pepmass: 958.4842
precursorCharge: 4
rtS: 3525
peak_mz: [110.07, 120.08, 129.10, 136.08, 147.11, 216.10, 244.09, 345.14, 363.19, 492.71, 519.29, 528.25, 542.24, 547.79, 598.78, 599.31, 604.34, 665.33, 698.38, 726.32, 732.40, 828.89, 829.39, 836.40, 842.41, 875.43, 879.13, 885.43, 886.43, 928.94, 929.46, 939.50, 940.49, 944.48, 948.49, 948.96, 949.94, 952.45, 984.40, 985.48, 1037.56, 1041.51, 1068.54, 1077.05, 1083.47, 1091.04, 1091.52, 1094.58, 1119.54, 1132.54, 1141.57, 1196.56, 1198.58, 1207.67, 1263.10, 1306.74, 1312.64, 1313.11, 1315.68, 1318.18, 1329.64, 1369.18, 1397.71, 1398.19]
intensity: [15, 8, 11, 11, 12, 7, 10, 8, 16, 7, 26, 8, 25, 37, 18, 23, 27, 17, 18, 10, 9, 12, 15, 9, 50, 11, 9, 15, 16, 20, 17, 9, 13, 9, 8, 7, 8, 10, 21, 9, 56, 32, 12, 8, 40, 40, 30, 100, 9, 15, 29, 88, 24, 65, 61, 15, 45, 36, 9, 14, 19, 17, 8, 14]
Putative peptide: YRYQDEEVLPPEHISPQVTNEVLGPELVHVSEK, probability 99%
Formula: C171H264N44O56; Theoretical neutral mass: 3829.9163 Da; Explained intensity: 79%; Backbone bonds with an ion: 20 of 32; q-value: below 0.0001; From protein: Disks large homolog 1 (Dlg1, Q811D0); Neutral mass: 3829.908 Da; Order not fixed by the main ion series: Y1-D5, P10-H13, P25-L27, H29-V30, S31-E32
Assigned peaks:
m/z 110.07: imm(H)
m/z 129.10: y1-H2O+
m/z 136.08: imm(Y)
m/z 147.11: y1+
m/z 216.10: int TN
m/z 244.09: int QD
m/z 345.14: int TNE
m/z 363.19: y3+
m/z 492.71: b7++
m/z 519.29: y9++
m/z 542.24: b8++
m/z 547.79: y10++
m/z 598.78: b9++
m/z 599.31: y5+
m/z 604.34: y11++
m/z 698.38: y6+
m/z 726.32: b5+
m/z 828.89: b13++
m/z 829.39: b13++ isotope
m/z 842.41: b21+++
m/z 875.43: b22+++
m/z 879.13: y24+++
m/z 885.43: b14++
m/z 928.94: b15++
m/z 939.50: y17++
m/z 984.40: b7+
m/z 1037.56: y9+
m/z 1041.51: b17++
m/z 1083.47: b8+
m/z 1091.04: b18++
m/z 1094.58: y10+
m/z 1132.54: b19-H2O++
m/z 1141.57: b19++
m/z 1196.56: b9+
m/z 1198.58: b20++
m/z 1207.67: y11+
m/z 1263.10: b21++
m/z 1306.74: y12+
m/z 1312.64: b22++
m/z 1318.18: y24++
m/z 1369.18: b23++
m/z 1397.71: b24++

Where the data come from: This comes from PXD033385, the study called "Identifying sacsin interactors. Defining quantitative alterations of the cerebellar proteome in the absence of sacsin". The study covers Homo sapiens and Mus musculus. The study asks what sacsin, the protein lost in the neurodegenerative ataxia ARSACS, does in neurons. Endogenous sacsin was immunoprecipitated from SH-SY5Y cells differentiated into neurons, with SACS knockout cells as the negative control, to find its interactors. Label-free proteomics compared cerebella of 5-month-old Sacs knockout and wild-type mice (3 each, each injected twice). Sample details: strain: C57BL/6; material: cerebellum; genotype: Sacs knockout; extract: whole tissue lysate (8 M urea); method: Orbitrap Exploris 480. Digest: trypsin. Fragmented using HCD.